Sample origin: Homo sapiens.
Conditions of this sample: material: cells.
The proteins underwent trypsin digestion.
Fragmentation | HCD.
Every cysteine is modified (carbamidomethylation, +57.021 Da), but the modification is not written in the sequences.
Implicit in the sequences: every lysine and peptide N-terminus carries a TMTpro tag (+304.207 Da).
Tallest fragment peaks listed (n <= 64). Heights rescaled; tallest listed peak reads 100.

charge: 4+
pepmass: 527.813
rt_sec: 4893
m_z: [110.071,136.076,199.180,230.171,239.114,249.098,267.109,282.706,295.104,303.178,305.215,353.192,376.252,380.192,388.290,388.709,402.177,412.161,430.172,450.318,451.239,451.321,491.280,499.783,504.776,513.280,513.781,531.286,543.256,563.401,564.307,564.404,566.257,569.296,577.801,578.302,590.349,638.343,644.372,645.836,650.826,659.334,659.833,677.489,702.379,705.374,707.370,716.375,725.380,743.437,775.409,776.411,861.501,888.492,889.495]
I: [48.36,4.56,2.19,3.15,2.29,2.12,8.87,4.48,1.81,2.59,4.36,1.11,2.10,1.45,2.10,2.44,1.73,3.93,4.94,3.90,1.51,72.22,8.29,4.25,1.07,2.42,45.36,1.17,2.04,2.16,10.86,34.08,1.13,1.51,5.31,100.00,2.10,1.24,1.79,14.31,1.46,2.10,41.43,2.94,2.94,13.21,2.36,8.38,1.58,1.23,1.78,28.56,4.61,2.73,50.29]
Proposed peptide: ADVDAIHEYLLLK 99%
Calculated mass: 2107.2174 Da; Explained intensity: 86%; Organism: Homo sapiens; Measured neutral mass: 2107.223 Da
Fragment assignments: 578.302 (b(8)^2+), 451.321 (y(1)), 889.495 (b(6)), 110.071 (immonium H), 513.781 (b(7)^2+), 659.833 (b(9)^2+), 564.404 (y(2)), 776.411 (b(5)), 705.374 (b(4)), 267.109 (int. HE), 716.375 (b(10)^2+), 491.280 (b(2)), 430.172 (int. HEY), 861.501 (a(6)), 136.076 (immonium Y), 282.706 (y(2)^2+), 305.215 (whole tag), 412.161 (int. HEY-18), 677.489 (y(3)), 707.370 (b(10)-18^2+), 239.114 (int. HE-28), 249.098 (int. HE-18), 376.252 (b(1)), 590.349 (b(3)), 543.256 (int. IHEY), 569.296 (b(8)-18^2+), 650.826 (b(9)-18^2+), 380.192 (int. IHE), 504.776 (b(7)-18^2+)